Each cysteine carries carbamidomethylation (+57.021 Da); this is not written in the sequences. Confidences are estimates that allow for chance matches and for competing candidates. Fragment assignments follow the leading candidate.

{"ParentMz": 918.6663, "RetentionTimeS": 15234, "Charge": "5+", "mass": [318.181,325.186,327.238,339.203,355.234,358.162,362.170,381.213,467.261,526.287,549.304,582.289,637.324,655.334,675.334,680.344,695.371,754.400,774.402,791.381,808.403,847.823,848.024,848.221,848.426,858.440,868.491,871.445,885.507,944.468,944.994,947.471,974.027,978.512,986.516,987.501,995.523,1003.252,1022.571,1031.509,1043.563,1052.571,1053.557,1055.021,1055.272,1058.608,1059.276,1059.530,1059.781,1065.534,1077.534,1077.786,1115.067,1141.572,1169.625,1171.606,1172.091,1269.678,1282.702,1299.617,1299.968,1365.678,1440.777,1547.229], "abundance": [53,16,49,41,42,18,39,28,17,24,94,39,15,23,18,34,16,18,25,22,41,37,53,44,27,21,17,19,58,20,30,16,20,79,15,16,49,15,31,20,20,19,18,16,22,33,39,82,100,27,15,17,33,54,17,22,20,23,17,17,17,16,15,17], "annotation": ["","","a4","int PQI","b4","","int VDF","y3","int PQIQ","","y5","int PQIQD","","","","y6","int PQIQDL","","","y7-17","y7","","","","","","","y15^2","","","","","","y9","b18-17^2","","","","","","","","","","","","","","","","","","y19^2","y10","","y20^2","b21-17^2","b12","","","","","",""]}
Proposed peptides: {"LGLAPQIQDLYGKVDFTEEEINNMKTELEKYGIQMPAFSK with an M+1 precursor": "60%", "LGLAPQIQDLYGKVDFTEEEIN(deam)NMKTELEKYGIQMPAFSK": "15%", "LGLAPQIQDLYGKVDFTEEEINN(deam)MKTELEKYGIQMPAFSK": "10%", "something else": "15%"}
Source protein: Ras GTPase-activating-like protein IQGAP1 (IQGAP1, P46940) | Species: Homo sapiens

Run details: Sample from Homo sapiens. The protein sample was treated with trypsin for digestion. MS/MS fragmentation: HCD.